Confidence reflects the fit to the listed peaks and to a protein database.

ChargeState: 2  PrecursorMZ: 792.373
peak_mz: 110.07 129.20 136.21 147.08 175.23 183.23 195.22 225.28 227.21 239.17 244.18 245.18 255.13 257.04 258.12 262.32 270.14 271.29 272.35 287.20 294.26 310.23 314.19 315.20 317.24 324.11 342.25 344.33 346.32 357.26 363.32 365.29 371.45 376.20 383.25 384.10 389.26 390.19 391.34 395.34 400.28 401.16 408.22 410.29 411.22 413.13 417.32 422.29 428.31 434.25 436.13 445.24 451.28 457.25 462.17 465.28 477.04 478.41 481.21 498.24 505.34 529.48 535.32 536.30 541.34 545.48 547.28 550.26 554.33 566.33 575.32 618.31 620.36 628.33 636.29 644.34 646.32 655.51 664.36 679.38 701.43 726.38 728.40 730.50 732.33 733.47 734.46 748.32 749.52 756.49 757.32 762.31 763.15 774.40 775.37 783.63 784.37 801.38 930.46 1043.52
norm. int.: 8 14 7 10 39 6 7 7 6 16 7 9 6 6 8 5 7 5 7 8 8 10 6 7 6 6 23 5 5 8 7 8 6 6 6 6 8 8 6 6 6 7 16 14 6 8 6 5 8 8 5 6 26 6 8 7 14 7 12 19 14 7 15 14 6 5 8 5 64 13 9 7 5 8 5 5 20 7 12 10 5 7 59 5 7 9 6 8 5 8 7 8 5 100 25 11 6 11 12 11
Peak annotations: [(175.23, "y1 +R"), (262.32, "y2 +S"), (363.32, "y3 +T"), (535.32, "y5 +AT"), (664.36, "y6 +E"), (801.38, "y7 +H"), (930.46, "y8 +E"), (1043.52, "y9 +L"), (255.13, "b2 +[Delta:H(2)C(2)]-NN"), (342.25, "b3 +S"), (413.13, "b4 +A"), (541.34, "b5 +Q"), (244.18, "y2-H2O"), (245.18, "y2-NH3"), (646.32, "y6-H2O"), (784.37, "y7-NH3"), (324.11, "b3-H2O"), (636.29, "b6-H2O"), (227.21, "a2"), (314.19, "a3"), (783.63, "precursor-H2O++"), (110.07, "imm(H)")]
Sequence: [Delta:H(2)C(2)]-NNSAQLEHEATTSR 90%
Modified residues: an acetaldehyde adduct on the N-terminus
Cleavages seen: 11 of 13
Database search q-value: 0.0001
Precursor neutral mass: 1582.731 Da

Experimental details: Experimental condition: organism: Salmonella enterica serovar Typhimurium; material: cells; medium: M9CA medium with glucose. The proteins underwent trypsin digestion. Data acquired on Orbitrap Fusion Lumos. Fragments were measured at unit resolution, so match them within 0.5 m/z.